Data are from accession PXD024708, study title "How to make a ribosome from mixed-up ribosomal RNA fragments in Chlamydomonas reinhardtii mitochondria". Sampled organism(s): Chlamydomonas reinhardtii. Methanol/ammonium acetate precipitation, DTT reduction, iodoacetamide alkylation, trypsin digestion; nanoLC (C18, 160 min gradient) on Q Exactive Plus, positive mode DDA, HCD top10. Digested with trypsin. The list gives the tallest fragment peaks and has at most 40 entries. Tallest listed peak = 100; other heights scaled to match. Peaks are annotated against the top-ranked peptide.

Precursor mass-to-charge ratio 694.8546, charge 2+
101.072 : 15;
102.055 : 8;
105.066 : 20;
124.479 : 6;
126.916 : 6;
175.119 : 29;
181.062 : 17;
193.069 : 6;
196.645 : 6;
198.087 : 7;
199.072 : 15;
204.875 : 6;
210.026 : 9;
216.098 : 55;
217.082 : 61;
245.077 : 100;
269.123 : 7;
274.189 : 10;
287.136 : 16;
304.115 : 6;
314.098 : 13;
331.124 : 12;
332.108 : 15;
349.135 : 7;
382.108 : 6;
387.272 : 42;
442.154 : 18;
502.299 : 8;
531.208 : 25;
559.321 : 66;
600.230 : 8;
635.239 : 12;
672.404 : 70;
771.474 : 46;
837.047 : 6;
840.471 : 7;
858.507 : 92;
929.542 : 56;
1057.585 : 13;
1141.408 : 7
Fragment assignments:
175.119,y1 +R
274.189,y2 +V
387.272,y3 +I
502.299,y4 +D
559.321,y5 +G
672.404,y6 +I
771.474,y7 +V
858.507,y8 +S
929.542,y9 +A
245.077,b2 +DE
332.108,b3 +S
531.208,b5 +QA
314.098,b3-18
442.154,b4-18
600.230,b6-18
217.082,a2
304.115,a3
198.087,int(SQ-18)
216.098,int(SQ)
269.123,int(SQA-18)
287.136,int(SQA)
101.072,immonium Q
102.055,immonium E
Peptide candidates:
#1 DESQASVIGDIVR: confident
Elemental formula: C57H97N17O23 | Error: +0.2 ppm | Backbone bonds with an ion: 11 of 12 | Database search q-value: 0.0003 | Protein: Mitochondrial ribosomal protein S17 (CHLRE_07g337800v5, A0A2K3DKB4) | Protein positions: 46-58